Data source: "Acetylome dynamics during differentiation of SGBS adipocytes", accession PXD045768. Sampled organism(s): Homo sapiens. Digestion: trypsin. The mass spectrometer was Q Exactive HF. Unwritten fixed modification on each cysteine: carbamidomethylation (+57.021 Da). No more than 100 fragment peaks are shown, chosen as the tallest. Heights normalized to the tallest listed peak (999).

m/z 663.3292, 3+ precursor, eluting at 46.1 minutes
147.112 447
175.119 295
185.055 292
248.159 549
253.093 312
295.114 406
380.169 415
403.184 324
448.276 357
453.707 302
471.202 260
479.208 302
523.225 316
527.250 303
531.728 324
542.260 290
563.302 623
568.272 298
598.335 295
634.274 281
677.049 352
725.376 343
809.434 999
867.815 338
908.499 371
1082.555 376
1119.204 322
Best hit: SNHSLHETSSVFVDSLTK
Estimated confidence: 99%
Mods: none
Chemical formula: C85H134N24O31
Precursor mass error: +0.5 ppm
Backbone bonds with an ion: 9 of 17
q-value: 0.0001
Measured neutral mass: 1986.966 Da
Marked peaks: {"809.434": "y7", "563.302": "y5", "248.159": "y2", "147.112": "y1", "1082.555": "y10", "908.499": "y8", "448.276": "y4", "725.376": "y13^2+", "531.728": "b10-H2O^2+", "403.184": "b7^2+", "453.707": "b8^2+", "185.055": "b2-NH3"}